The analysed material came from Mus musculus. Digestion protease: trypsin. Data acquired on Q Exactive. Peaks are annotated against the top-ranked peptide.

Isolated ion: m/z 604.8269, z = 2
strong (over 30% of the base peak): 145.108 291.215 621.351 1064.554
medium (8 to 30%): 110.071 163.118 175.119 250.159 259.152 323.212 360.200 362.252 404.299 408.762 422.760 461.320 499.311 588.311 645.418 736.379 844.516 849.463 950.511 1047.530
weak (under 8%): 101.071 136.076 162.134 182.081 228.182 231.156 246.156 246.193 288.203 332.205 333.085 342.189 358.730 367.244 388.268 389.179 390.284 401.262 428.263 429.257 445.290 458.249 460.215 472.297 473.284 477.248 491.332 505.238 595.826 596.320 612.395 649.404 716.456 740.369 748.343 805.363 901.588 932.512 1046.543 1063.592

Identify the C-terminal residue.
Lysine (K)

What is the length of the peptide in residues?
Peptide length = 8 residues.

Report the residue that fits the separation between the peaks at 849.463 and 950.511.
The gap equals 101.048 and corresponds to threonine (T), which has a residue mass of 101.048.

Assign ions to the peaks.
intact tag	145.108
a(1)	231.156
b(1)	259.152
y(1)	291.215
a(2)	332.205
int DC[Carbamidomethyl]G	333.085
b(2)-18	342.189
b(2)	360.200
y(2)	404.299
a(3)	445.290
y(3)	461.320
b(3)	473.284
b(4)	588.311
prec-18(2+)	595.826
prec-17(2+)	596.320
y(4)	621.351
y(5)	736.379
b(5)	748.343
b(6)	805.363
y(6)	849.463
y(7)	950.511

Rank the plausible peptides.
[iTRAQ4plex]-NTLDC[Carbamidomethyl]GLK[iTRAQ4plex]
How sure: strong, 90%

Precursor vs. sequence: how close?
The error is -6.8 ppm relative to the theoretical m/z of 604.8310.